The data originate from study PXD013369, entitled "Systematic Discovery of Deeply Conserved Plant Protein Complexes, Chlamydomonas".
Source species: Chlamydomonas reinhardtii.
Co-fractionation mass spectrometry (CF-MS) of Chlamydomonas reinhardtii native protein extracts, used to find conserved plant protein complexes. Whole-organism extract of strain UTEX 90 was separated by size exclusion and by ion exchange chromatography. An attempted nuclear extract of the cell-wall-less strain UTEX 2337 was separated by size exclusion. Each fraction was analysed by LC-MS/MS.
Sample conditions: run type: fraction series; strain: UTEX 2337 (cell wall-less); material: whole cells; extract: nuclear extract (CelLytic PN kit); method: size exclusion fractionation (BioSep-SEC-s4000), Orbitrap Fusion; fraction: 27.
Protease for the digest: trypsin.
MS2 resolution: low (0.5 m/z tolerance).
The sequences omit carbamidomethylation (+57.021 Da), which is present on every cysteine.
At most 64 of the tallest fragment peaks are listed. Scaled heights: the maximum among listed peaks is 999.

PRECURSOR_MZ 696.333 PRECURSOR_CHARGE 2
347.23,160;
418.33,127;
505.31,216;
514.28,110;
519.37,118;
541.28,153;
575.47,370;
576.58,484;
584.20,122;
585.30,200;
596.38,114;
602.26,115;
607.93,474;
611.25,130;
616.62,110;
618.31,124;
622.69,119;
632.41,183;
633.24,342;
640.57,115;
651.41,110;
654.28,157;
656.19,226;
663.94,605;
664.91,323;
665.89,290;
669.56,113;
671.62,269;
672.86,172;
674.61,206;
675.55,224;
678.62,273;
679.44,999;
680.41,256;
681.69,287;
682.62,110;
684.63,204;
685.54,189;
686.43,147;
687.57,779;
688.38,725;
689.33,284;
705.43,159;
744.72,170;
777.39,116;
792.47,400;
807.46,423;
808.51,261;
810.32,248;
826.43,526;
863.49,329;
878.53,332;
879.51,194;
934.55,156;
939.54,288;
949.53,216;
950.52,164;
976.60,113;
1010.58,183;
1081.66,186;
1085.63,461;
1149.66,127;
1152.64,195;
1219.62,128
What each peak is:
347.23 y3
418.33 y4
519.37 y5
679.44 y6
807.46 y7
878.53 y8
949.53 y9
1149.66 y11
575.47 y11²⁺
514.28 b5
585.30 b6
687.57 prec-H2O²⁺
680.41 y6 iso1
808.51 y7 iso1
879.51 y8 iso1
950.52 y9 iso1
Call: LEAEAAQCTATAR
Chance of being right: 99%
Elemental formula: C55H94N18O22S | Calculated monoisotopic mass: 1390.6511 Da | Source protein: SPX domain-containing protein (CHLRE_02g111650v5, A0A2K3E2Z3) | Stretches of unproven order: L1-E2, A3-E4, T11-R13